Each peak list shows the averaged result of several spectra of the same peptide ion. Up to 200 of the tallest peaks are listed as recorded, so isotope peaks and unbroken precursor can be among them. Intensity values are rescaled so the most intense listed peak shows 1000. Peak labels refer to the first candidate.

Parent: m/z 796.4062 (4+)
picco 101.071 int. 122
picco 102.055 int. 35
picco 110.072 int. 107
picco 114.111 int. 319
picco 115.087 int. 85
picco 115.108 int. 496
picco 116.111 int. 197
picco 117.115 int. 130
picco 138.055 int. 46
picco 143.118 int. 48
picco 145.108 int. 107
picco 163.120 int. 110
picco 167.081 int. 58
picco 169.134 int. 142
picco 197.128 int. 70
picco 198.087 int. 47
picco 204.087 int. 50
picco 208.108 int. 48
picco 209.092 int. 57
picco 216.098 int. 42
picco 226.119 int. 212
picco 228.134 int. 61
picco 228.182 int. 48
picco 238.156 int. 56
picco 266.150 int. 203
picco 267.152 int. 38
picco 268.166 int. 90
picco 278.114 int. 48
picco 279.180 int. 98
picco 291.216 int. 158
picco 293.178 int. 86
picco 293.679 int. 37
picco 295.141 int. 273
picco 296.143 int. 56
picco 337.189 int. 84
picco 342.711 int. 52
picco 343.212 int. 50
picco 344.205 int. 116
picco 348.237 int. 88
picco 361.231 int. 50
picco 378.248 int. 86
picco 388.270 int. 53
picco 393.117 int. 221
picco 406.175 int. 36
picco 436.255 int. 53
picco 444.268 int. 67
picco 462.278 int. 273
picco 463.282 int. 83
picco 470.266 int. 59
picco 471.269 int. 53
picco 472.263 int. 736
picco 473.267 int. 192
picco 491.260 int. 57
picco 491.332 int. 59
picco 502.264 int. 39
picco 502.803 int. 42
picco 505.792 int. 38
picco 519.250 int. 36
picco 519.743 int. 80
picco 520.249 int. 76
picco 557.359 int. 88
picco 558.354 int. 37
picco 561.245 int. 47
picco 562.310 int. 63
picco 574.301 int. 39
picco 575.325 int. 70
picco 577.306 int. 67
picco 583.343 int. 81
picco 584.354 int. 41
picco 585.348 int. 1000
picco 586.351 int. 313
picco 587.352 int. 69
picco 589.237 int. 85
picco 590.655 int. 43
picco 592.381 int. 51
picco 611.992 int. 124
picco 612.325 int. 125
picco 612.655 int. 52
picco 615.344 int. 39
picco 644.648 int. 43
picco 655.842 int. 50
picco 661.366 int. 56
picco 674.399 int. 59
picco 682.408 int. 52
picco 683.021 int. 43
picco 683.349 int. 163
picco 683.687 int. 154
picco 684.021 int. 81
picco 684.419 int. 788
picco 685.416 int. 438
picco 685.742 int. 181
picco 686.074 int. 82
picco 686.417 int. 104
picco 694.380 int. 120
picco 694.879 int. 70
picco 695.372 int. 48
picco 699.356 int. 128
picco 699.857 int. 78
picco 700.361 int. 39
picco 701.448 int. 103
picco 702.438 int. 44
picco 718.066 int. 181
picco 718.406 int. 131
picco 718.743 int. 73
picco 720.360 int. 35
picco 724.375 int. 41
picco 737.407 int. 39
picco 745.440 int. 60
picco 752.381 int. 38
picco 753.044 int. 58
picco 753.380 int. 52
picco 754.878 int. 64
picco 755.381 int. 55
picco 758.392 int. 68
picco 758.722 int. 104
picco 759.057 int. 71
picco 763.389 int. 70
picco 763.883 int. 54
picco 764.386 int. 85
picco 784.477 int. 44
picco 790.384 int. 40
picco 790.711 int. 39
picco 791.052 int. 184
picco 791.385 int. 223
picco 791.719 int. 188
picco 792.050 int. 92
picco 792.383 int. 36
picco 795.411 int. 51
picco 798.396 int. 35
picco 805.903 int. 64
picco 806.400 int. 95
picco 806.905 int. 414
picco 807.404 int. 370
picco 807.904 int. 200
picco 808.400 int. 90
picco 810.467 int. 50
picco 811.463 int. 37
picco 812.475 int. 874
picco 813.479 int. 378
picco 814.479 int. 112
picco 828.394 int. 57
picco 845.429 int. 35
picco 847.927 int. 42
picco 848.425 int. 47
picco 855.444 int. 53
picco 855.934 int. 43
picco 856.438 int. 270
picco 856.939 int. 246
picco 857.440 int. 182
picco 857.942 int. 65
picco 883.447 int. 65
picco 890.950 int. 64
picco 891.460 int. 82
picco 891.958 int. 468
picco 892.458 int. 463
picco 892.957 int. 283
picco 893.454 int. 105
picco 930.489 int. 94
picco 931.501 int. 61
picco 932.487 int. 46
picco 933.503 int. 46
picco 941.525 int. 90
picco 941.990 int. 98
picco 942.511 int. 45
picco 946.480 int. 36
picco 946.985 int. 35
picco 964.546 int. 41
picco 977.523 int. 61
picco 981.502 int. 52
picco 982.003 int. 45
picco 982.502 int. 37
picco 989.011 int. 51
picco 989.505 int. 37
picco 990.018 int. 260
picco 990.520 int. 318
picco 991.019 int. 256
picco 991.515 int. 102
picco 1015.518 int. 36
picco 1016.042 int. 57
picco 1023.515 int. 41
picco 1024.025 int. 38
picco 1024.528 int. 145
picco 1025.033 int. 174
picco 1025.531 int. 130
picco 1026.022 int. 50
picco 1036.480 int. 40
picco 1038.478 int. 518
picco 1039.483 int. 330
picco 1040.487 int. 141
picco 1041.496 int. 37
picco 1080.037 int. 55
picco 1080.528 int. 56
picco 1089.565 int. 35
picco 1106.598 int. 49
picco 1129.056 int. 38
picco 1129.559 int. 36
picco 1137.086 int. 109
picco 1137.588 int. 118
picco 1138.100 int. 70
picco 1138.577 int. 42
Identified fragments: 291.22 = y1, 348.24 = y2, 462.28 = y3, 577.31 = y4, 724.38 = y5, 1038.48 = y8, 519.74 = y8(2+), 655.84 = y9(2+), 699.36 = y10(2+), 763.39 = y11(2+), 806.91 = y12(2+), 856.44 = y13(2+), 891.96 = y14(2+), 990.02 = y16(2+), 791.05 = y19(3+), 344.21 = b2, 472.26 = b3, 585.35 = b4, 684.42 = b5, 812.48 = b6, 754.88 = y11-NH3(2+), 798.40 = y12-NH3(2+), 847.93 = y13-NH3(2+), 883.45 = y14-NH3(2+), 932.49 = y15-H2O(2+), 981.50 = y16-NH3(2+), 1024.53 = y17-H3PO4(2+), 1137.09 = y19-H3PO4(2+), 444.27 = a3, 557.36 = a4, 784.48 = a6, 169.13 = int PV-CO, 197.13 = int PV, 198.09 = int SQ-H2O, 216.10 = int SQ, 226.12 = int QP, 228.13 = int VQ, 268.17 = int PVA, 393.12 = int PQS(ph), 575.33 = int SQSK(itraq4), 589.24 = int PQS(ph)PV, 101.07 = imm. Q, 145.11 = tag ion, 114.11 = tag reporter, 115.11 = tag reporter, 116.11 = tag reporter, 117.12 = tag reporter, 463.28 = y3 M+1, 473.27 = b3 M+1, 520.25 = y8(2+) M+1, 558.35 = a4 M+1, 586.35 = b4 M+1, 587.35 = b4 M+2, 685.42 = b5 M+1, 686.42 = b5 M+2, 699.86 = y10(2+) M+1, 700.36 = y10(2+) M+2, 755.38 = y11-NH3(2+) M+1, 763.88 = y11(2+) M+1, 764.39 = y11(2+) M+2, 791.39 = y19(3+) M+1, 791.72 = y19(3+) M+2, 792.05 = y19(3+) M+3, 807.40 = y12(2+) M+1, 807.90 = y12(2+) M+2, 808.40 = y12(2+) M+3, 813.48 = b6 M+1, 814.48 = b6 M+2, 848.43 = y13-NH3(2+) M+1, 856.94 = y13(2+) M+1, 857.44 = y13(2+) M+2, 857.94 = y13(2+) M+3, 892.46 = y14(2+) M+1, 892.96 = y14(2+) M+2, 893.45 = y14(2+) M+3, 982.00 = y16-NH3(2+) M+1, 982.50 = y16-NH3(2+) M+2, 990.52 = y16(2+) M+1, 991.02 = y16(2+) M+2, 991.52 = y16(2+) M+3, 1025.03 = y17-H3PO4(2+) M+1, 1025.53 = y17-H3PO4(2+) M+2, 1026.02 = y17-H3PO4(2+) M+3, 1039.48 = y8 M+1, 1040.49 = y8 M+2, 1041.50 = y8 M+3, 1137.59 = y19-H3PO4(2+) M+1, 1138.10 = y19-H3PO4(2+) M+2
Hits:
1. (itraq4)-AQQIVQPQS(ph)PVAVSQSK(itraq4)PGC(cam)FDNGK(itraq4) (confidence 0.99)
Modified residues: an iTRAQ 4-plex tag on the N-terminus, phosphorylation on S9, an iTRAQ 4-plex tag on K17, carbamidomethylation on C20 and an iTRAQ 4-plex tag on K25
Bond coverage: 18 of 24
From protein: Fibronectin (Fn1, P11276)
Position in protein: 34-58
Protein's organism: Mus musculus

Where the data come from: This sample is of Mus musculus origin. Note that fragmentation was by HCD.